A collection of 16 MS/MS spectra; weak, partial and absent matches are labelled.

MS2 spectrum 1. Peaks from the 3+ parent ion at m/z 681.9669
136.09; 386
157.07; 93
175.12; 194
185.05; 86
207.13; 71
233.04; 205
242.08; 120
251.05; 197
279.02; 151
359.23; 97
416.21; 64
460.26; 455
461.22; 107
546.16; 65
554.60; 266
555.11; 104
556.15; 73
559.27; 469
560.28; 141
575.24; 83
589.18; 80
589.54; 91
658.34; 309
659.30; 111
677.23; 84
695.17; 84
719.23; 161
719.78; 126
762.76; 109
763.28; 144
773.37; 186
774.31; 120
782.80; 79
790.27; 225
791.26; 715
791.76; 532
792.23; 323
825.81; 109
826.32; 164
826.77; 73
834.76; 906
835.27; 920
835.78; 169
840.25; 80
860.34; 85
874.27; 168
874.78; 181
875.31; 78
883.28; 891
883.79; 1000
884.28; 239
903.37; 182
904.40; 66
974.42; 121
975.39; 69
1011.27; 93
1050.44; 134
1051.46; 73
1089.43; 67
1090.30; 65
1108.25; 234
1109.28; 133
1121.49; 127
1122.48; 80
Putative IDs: {"YDPSGSGGPDDNSDVVTIAR + a sodium ion in place of a proton (+21.982 Da) (site open)": "probable, 90%"}
Neutral mass: 2042.879 Da
Fragment matches: immonium Y 136.09, y1-18 157.07, y1 175.12, a2 251.05, b2 279.02, y3 359.23, y4 460.26, y4+i 461.22, y5 559.27, y5+i 560.28, b6-18 589.18, y6 658.34, y6+i 659.30, y14^2 719.23, y15^2 763.28, y7 773.37, y7+i 774.31, a9 790.27, y16^2 791.26, y17-18^2 825.81, y17^2 835.27, y8 860.34, y18^2 883.79, y9 974.42, y9+i 975.39

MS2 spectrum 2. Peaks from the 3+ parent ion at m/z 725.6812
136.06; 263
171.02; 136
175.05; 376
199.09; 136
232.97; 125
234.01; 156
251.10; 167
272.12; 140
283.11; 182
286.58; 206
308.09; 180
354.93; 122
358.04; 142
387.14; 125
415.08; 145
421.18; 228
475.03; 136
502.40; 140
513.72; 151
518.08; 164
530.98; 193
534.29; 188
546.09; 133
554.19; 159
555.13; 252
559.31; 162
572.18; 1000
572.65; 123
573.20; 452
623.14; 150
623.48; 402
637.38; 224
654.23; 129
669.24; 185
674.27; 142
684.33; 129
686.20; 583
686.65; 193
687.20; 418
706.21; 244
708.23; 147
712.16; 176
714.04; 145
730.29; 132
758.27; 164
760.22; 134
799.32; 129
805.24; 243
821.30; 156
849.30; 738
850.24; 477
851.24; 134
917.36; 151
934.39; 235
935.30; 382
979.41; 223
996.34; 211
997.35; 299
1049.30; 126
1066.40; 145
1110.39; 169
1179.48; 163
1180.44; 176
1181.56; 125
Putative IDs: {"LHGILN[Deamidated]GIDMNFYNPANDR": "probable, 95%"}
Chemical formula: C95H143N27O30S
Bond coverage: 12 of 18
Neutral mass: 2174.022 Da
Fragment matches: immonium Y 136.06, y1 175.05, b2 251.10, y5^2 286.58, b3 308.09, b4 421.18, y4 475.03, b5 534.29, y5-18 554.19, y5-17 555.13, y5 572.18, y6-17 669.24, y6 686.20, b7 706.21, y14^2 821.30, y7 849.30, y7+i 850.24, b9 or y16^2 934.39, y8 996.34, y9 1110.39, b11 1179.48

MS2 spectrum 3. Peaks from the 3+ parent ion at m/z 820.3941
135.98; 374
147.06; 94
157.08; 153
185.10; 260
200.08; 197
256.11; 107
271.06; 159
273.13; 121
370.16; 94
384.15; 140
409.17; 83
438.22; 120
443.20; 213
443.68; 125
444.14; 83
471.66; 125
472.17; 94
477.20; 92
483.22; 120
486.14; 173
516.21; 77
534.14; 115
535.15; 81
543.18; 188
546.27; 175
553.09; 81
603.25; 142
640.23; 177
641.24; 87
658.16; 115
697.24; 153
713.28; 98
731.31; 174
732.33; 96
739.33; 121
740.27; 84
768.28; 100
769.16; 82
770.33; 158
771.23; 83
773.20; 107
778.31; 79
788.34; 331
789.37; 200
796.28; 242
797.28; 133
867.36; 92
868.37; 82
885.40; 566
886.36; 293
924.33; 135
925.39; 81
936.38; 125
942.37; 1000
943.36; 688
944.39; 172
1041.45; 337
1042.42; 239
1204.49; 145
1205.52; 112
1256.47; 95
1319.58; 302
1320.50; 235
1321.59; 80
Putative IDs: {"IAAQVDDGPC[Propionamide]VDYVGPGGAGHYVK": "likely, 70%"}
Neutral mass: 2458.160 Da
Fragment matches: immonium Y 135.98, y1 147.06, a2 157.08, b2 185.10, b3 256.11, b4 384.15, y3 409.17, y9^2 443.20, y10^2 471.66, b5 483.22, y4 546.27, y5 603.25, b7 713.28, y7 731.31, y7+i 732.33, b8 770.33, b8+i 771.23, y8 788.34, y8+i 789.37, b9 867.36, y9 885.40, y9+i 886.36, y10 942.37, y10+i 943.36, y11 or b10 1041.45, y12 1204.49, y12+i 1205.52, y13 1319.58, y13+i 1320.50

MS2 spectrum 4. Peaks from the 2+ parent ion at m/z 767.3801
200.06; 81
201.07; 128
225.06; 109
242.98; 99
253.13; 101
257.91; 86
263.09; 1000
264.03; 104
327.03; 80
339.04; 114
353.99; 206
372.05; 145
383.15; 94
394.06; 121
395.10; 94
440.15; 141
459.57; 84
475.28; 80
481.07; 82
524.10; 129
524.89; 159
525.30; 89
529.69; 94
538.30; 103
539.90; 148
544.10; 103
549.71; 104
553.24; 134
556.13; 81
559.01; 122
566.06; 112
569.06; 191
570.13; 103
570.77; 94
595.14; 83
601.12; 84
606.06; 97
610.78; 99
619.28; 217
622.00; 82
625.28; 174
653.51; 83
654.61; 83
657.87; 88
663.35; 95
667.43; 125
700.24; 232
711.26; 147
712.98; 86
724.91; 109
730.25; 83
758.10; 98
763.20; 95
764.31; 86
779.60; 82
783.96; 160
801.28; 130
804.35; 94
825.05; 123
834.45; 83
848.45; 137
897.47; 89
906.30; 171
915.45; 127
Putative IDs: {"FSHTNLSQKPMPF": "likely, 65%"}
Neutral mass: 1532.746 Da
Fragment matches: y2 263.09, b3-18 353.99, b3 372.05, y3 394.06, y5 619.28, b6 700.24, y6-17 730.25, y7 834.45, b8 915.45

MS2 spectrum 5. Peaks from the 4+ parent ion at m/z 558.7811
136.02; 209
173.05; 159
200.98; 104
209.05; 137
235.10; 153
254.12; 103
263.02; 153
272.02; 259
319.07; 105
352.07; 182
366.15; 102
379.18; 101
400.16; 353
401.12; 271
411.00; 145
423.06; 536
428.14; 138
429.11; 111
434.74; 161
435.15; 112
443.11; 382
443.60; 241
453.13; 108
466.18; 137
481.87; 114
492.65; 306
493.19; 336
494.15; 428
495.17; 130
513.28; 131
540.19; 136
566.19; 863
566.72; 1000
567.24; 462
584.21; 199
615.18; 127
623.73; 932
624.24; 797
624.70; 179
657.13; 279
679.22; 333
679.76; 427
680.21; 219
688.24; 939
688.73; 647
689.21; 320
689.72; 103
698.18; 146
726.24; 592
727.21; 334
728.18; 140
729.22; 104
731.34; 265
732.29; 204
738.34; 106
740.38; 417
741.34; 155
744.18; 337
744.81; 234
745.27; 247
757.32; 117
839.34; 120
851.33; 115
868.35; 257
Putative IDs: {"N[Deamidated]VHAAYSLEDFVQSLERPR": "probable, 95%"}
Chemical formula: C98H150N28O32
Bond coverage: 13 of 18
Neutral mass: 2231.095 Da
Fragment matches: immonium Y 136.02, y2 272.02, b3 352.07, y6^2 379.18, b4 423.06, y3 428.14, y7^2 443.11, y8^2 492.65, b5 494.15, b5+i 495.17, y4-17 540.19, y9^2 566.72, y10^2 623.73, b6 657.13, y11^2 688.24, b13^2 738.34, b7 744.18, y12^2 744.81, y6 757.32, y7-17 868.35

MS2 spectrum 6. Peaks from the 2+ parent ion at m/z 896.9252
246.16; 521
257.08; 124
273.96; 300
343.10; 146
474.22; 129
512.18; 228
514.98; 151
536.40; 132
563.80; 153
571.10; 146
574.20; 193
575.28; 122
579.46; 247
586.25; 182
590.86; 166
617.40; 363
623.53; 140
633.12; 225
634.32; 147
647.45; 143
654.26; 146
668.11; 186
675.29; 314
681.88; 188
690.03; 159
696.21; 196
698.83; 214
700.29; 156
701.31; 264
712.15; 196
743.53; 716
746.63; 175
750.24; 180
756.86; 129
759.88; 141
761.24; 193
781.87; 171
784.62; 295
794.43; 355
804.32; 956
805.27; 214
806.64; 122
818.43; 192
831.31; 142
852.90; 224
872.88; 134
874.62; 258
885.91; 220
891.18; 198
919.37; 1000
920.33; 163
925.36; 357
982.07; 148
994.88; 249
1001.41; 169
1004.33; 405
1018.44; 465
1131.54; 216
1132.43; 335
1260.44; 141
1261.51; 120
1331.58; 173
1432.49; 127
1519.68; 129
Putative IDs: {"C[Carbamidomethyl]LSTAELVN[Deamidated]EGGEGTVR": "confident, 98%"}
Chemical formula: C72H121N21O30S
Bond coverage: 8 of 16
Neutral mass: 1791.836 Da
Fragment matches: a2 246.16, y2-17 or b2-17 257.08, b2 or y2 273.96, b3-18 343.10, y7 675.29, y8 804.32, y8+i 805.27, y9 919.37, y9+i 920.33, y10-17 1001.41, y10 1018.44, y11 1131.54, y12 1260.44, y12+i 1261.51, y13 1331.58, y15 1519.68

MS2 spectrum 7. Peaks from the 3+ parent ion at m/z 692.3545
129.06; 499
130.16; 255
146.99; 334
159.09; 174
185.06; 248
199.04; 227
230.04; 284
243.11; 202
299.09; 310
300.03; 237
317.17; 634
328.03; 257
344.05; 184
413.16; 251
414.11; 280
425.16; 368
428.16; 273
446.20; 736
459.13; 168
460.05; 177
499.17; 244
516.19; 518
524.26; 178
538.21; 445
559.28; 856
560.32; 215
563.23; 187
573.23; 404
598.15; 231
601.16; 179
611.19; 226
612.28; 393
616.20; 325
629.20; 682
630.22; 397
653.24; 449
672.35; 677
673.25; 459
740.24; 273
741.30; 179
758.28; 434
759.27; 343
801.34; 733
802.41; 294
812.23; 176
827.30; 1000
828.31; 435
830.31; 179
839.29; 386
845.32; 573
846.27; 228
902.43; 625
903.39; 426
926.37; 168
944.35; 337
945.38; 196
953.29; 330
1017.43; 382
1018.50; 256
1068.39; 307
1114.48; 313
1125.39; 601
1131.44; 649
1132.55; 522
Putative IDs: {"KTN[Deamidated]GNIESVNDTEIIEGIK": "likely, 80%", "KTNGN[Deamidated]IESVNDTEIIEGIK": "unlikely, 20%"}
Neutral mass: 2074.042 Da
Fragment matches, taking the likeliest candidate: y1-18 129.06, y1 146.99, y3^2 159.09, b2 230.04, y2-17 243.11, y3-18 299.09, y3 317.17, b3-17 328.03, y4-18 428.16, y4 446.20, b5-17 499.17, b5 516.19, y5 559.28, y5+i 560.32, b6-18 611.19, y11^2 616.20, b6 629.20, y6 672.35, b7-18 740.24, b7 758.28, y7 801.34, y7+i 802.41, b8-18 827.30, b8-18+i 828.31, b8 845.32, b8+i 846.27, y8 902.43, y8+i 903.39, b9-18 926.37, b9 944.35, b9+i 945.38, y9 1017.43, y9+i 1018.50, y10 1131.44, y10+i 1132.55

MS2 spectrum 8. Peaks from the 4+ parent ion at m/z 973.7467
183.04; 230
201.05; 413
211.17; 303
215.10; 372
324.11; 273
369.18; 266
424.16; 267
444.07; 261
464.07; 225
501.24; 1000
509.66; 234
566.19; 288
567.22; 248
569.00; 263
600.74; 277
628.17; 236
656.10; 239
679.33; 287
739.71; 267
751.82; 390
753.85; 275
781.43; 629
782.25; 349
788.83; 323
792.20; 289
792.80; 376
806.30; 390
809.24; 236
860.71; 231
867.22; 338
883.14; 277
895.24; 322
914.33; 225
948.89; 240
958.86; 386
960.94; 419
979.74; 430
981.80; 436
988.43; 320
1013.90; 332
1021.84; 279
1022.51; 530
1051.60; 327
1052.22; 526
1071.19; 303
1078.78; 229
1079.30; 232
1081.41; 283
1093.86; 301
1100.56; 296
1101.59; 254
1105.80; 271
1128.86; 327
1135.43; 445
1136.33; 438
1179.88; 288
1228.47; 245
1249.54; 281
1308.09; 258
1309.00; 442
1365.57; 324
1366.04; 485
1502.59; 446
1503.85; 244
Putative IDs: {"ELSSPLLPLGGVDSEENIESPIHLHQGEIGQN[Deamidated]GGIVR": "possible, 55%"}
Neutral mass: 3890.958 Da
Fragment matches: a2 215.10, y3-18 369.18, y4 444.07, y5 501.24, y9 914.33, y28^3 or b19-18^2 981.80, y19^2 1021.84, y30^3 1051.60, y11 1100.56, y11+i 1101.59, y21^2 1135.43, y12 1228.47, y24^2 1308.09, y13 or b14 1365.57

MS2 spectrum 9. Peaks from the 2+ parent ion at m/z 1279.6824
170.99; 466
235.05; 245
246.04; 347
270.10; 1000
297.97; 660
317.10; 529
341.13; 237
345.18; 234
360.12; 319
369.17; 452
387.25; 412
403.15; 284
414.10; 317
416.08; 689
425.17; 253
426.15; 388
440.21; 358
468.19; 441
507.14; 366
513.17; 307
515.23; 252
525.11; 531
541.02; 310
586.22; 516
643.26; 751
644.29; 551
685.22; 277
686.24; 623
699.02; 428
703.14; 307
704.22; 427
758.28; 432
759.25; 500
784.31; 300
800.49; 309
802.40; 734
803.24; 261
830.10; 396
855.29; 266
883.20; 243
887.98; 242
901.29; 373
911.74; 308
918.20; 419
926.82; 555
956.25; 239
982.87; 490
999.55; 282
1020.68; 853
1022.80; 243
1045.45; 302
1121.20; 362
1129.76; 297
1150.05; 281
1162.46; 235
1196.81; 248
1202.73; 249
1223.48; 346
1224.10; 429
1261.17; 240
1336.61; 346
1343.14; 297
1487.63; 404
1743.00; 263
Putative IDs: {"AVVVGGSDPFAAPEVYLQN[Deamidated]GAAVVVK": "probable, 95%"}
Chemical formula: C117H184N28O36
Bond coverage: 14 of 25
Neutral mass: 2557.350 Da
Fragment matches: b2 170.99, y2 246.04, b3 270.10, a4 341.13, y3 345.18, b4 369.17, b5 426.15, y5 515.23, y6 586.22, y7 643.26, b8 685.22, y8 758.28, y10 999.55, y11 1162.46, y14 1487.63

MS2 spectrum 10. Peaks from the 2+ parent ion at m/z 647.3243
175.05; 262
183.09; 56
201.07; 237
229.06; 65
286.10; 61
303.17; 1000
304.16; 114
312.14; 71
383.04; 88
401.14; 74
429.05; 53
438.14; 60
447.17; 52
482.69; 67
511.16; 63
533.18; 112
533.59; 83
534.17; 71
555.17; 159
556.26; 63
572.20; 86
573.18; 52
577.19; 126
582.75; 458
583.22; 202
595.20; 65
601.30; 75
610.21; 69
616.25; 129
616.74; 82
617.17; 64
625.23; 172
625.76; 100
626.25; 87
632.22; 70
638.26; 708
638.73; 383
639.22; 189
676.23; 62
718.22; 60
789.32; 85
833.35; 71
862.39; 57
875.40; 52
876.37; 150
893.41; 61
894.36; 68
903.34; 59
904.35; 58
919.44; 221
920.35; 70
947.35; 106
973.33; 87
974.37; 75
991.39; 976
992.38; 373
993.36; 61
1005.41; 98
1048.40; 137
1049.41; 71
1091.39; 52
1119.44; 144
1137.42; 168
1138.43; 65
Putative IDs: {"EVTASLVGPDAGR + a sodium ion in place of a proton (+21.982 Da) (site open)": "probable, 90%"}
Neutral mass: 1292.634 Da
Fragment matches: y1 175.05, a2 201.07, b2 229.06, y3-17 286.10, y3 303.17, b3-18 312.14, b4-18 383.04, b4 401.14, y9^2 447.17, y10^2 482.69, y11^2 533.18, y6-17 577.19, y12^2 582.75, b6-18 583.22, b6 601.30, p-18^2 638.26, y7-17 676.23, y8-17 789.32, y9-18 875.40, y9-17 876.37, y9 893.41, y10-17 947.35, b10-18 973.33, b10 991.39, b10+i 992.38, y11-17 1048.40, y11-17+i 1049.41, a12 1091.39, b12 1119.44

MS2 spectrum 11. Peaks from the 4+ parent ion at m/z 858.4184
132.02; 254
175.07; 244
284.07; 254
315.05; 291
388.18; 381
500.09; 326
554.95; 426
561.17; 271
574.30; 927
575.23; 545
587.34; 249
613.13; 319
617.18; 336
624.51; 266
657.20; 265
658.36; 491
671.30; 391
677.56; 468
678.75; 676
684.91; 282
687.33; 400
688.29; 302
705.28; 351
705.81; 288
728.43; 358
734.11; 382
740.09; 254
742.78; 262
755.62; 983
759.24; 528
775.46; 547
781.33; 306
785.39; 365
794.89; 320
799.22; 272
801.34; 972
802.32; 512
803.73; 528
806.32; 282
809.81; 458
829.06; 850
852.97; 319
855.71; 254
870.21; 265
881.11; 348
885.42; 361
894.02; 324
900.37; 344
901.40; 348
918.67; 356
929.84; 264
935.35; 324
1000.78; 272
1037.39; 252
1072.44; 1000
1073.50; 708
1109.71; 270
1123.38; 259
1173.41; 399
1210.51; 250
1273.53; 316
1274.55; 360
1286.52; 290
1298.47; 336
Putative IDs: {"NC[Carbamidomethyl]PSC[Carbamidomethyl]NGLGHLVHLPGESEVSIGDVN[Deamidated]LSVVNR": "possible, 60%", "NC[Carbamidomethyl]PSC[Carbamidomethyl]N[Deamidated]GLGHLVHLPGESEVSIGDVNLSVVNR": "unlikely, 10%", "NC[Carbamidomethyl]PSC[Carbamidomethyl]NGLGHLVHLPGESEVSIGDVNLSVVN[Deamidated]R": "unlikely, 10%"}
Neutral mass: 3429.644 Da
Fragment matches, taking the likeliest candidate: y1 175.07, y3 388.18, y5 574.30, y6 687.33, y15^2 794.89, b15^2 829.06, y25^3 881.11, y26^3 900.37, y8 901.40, y10 1073.50, b21^2 1123.38, b11 1210.51, y12 1273.53

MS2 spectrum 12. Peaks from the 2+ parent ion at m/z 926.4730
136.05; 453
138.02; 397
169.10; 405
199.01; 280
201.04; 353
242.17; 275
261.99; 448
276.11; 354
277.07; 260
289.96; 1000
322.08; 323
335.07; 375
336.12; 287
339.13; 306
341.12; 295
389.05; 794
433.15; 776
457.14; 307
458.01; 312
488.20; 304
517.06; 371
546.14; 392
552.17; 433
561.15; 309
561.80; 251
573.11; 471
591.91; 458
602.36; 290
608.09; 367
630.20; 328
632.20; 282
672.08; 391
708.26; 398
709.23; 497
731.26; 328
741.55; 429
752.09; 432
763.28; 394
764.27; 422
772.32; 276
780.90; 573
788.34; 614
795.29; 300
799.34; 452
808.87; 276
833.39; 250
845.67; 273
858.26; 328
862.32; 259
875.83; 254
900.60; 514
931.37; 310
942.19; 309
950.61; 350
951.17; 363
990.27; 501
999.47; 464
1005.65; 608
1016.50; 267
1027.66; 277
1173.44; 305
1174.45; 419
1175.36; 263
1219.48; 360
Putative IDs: {"C[Carbamidomethyl]EVQISYAIGVAKPVSM": "confident, 99%"}
Chemical formula: C81H134N20O25S2
Bond coverage: 10 of 16
Neutral mass: 1850.931 Da
Fragment matches: immonium Y 136.05, a2 261.99, b2 289.96, b3 389.05, y4 433.15, b4 517.06, y5 561.15, a5 602.36, b5 630.20, y6 632.20, y7 731.26, y8 788.34, b7-18 862.32, b8 951.17

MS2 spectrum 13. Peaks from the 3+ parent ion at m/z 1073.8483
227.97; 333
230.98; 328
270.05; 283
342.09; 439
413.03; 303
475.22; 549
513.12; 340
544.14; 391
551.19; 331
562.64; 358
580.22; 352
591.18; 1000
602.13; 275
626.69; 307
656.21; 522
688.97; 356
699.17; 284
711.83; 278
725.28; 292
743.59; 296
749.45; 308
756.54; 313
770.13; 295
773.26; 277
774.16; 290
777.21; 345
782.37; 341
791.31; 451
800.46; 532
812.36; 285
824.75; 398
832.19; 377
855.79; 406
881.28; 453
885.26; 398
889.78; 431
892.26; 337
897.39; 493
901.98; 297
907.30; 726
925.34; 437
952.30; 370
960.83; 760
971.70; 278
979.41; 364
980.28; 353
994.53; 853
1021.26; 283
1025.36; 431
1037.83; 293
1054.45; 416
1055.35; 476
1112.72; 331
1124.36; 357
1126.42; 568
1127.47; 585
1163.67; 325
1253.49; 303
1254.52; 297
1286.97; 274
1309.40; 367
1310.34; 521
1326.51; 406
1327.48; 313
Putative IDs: {"NN[Deamidated]GTHTVTVQAGAGLVADSVAETEYEETINK": "likely, 70%", "N[Deamidated]NGTHTVTVQAGAGLVADSVAETEYEETINK": "unlikely, 20%"}
Neutral mass: 3218.523 Da
Fragment matches, taking the likeliest candidate: b3-17 270.05, y4 475.22, b12^2 591.18, b13^2 626.69, b15^2 711.83, b7 725.28, b9-18 907.30, b9 925.34, y8 1025.36, b11 1124.36, y9 1126.42, y11 1326.51, y11+i 1327.48

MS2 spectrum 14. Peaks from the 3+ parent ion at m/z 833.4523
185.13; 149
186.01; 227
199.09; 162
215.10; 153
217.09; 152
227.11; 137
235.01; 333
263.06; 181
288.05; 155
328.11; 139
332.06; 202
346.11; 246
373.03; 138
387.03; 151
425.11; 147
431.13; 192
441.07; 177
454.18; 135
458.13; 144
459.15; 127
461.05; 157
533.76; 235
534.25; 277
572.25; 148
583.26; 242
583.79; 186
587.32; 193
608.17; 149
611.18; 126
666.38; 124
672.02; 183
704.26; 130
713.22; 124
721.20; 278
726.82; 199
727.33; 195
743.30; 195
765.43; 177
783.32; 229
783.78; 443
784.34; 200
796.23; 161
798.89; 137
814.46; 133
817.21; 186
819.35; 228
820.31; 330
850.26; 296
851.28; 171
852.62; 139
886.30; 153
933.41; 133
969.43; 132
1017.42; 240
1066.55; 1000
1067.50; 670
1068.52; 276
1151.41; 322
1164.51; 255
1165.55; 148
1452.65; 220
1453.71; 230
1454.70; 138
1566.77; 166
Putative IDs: {"DFSEELLVLN[Deamidated]GDVPLLRPETIK": "possible, 40%"}
Neutral mass: 2497.335 Da
Fragment matches: a2 235.01, b2 263.06, b3-18 332.06, b4-18 461.05, y9^2 533.76, y10^2 583.26, y5 587.32, b5 608.17, b6 721.20, y13^2 726.82, y6 743.30, b14^2 765.43, y14^2 783.78, b8 933.41, y8 969.43, y9 1066.55, y9+i 1067.50, y13 1452.65, y13+i 1453.71

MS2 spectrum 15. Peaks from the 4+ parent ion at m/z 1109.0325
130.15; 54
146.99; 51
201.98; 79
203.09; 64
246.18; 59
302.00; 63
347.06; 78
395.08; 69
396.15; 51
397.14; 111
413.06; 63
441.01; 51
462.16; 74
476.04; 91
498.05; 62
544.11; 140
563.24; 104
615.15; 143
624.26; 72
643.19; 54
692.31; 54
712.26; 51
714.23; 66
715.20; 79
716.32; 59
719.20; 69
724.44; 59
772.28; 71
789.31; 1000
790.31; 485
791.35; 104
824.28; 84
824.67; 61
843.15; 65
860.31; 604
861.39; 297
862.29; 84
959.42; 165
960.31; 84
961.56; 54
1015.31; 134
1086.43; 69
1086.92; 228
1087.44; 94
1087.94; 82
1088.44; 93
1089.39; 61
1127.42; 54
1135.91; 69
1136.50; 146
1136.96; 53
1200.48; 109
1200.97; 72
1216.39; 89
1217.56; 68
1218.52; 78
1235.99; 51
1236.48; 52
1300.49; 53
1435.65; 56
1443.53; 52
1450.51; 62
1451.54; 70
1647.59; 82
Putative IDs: {"TTAQLNKEETTETEAKPAVEVQAEGEDVW[Dioxidation]QEVAPETSEVK": "likely, 80%"}
Neutral mass: 4432.101 Da
Fragment matches: y1 146.99, y2 246.18, y7^2 395.08, y4 462.16, y5 563.24, y6 692.31, b13^2 724.44, y7-17 772.28, y7 789.31, y7+i 790.31, b15^2 or b23^3 824.28, y8 860.31, y8+i 861.39, y9 959.42, y9+i 960.31, b9 1015.31, b20^2 1086.92, b21^2 1136.50, b11-17 or b22^2 1200.48, y11 1216.39, y22-18^2 1236.48, b27^2 1450.51, b15 1647.59

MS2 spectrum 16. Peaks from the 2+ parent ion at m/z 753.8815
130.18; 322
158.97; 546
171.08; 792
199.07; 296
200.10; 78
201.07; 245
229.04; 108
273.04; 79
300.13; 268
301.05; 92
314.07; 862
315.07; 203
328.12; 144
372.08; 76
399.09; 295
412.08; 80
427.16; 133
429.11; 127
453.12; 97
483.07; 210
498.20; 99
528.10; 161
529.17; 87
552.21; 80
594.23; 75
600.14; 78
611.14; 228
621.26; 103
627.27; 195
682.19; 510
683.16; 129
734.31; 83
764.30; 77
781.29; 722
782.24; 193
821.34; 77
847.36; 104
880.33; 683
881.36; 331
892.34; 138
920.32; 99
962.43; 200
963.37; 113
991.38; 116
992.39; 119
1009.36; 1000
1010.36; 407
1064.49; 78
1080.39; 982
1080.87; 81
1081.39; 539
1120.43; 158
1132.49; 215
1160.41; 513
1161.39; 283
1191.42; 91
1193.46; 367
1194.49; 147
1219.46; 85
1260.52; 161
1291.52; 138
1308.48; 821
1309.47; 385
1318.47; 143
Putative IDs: unknown
Neutral mass: 1505.748 Da

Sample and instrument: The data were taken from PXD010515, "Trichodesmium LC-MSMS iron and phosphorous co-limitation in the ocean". The sample derives from Trichodesmium erythraeum IMS101. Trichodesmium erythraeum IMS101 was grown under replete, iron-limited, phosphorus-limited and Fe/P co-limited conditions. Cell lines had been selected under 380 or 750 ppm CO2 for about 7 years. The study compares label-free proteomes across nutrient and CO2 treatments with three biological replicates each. Sample conditions: strain: IMS101. Digestion was done with trypsin. Mass spectrometer: Orbitrap Fusion. Fragment m/z values are accurate only to about 0.5.